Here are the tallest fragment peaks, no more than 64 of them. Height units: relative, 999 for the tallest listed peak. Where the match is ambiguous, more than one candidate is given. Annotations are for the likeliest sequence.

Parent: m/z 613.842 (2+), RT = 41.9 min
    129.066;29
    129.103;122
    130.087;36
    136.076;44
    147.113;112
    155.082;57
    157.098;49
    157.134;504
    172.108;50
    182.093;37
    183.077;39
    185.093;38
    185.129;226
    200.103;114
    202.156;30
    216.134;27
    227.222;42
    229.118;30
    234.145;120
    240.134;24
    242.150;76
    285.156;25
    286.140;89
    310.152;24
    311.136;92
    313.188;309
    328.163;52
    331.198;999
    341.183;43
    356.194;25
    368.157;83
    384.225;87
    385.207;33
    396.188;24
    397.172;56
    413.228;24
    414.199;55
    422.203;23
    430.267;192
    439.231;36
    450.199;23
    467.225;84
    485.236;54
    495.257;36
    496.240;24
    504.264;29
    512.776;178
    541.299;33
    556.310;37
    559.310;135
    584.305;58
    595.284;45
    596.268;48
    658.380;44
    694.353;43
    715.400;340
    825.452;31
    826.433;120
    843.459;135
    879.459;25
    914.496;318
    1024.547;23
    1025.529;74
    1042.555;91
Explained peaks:
m/z 147.113: y1
m/z 234.145: y2
m/z 331.198: y3
m/z 430.267: y4
m/z 559.310: y5
m/z 658.380: y6
m/z 715.400: y7
m/z 843.459: y8
m/z 914.496: y9
m/z 1042.555: y10
m/z 185.129: b2
m/z 313.188: b3
m/z 384.225: b4
m/z 129.103: y1-H2O
m/z 130.087: y1-NH3
m/z 216.134: y2-H2O
m/z 541.299: y5-H2O
m/z 825.452: y8-H2O
m/z 826.433: y8-NH3
m/z 413.228: y8-H2O^2
m/z 1024.547: y10-H2O
m/z 1025.529: y10-NH3
m/z 512.776: y10-H2O^2
m/z 495.257: b5-NH3
m/z 879.459: b9-NH3
m/z 157.134: a2
m/z 157.098: int GV
m/z 172.108: int QA-CO
m/z 185.093: int PS
m/z 200.103: int QA
m/z 229.118: int VE
m/z 242.150: int LQ
m/z 285.156: int QGV
m/z 286.140: int GVE
m/z 328.163: int QAQ
m/z 356.194: int AQGV
m/z 385.207: int GVEV
m/z 414.199: int QGVE
Top hit: ALQAQGVEVPSK
How sure: 0.99
Runners-up: nothing close
Elemental formula: C53H91N15O18
Calculated monoisotopic mass: 1225.6667 Da
Backbone bonds with an ion: 10 of 11
Taxon: Danio rerio
Observed mass: 1225.669 Da

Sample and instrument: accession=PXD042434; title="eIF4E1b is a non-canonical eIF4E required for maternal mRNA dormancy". Taxonomy: Danio rerio. Proteins were proteolysed with trypsin. The peptide ions were fragmented by HCD.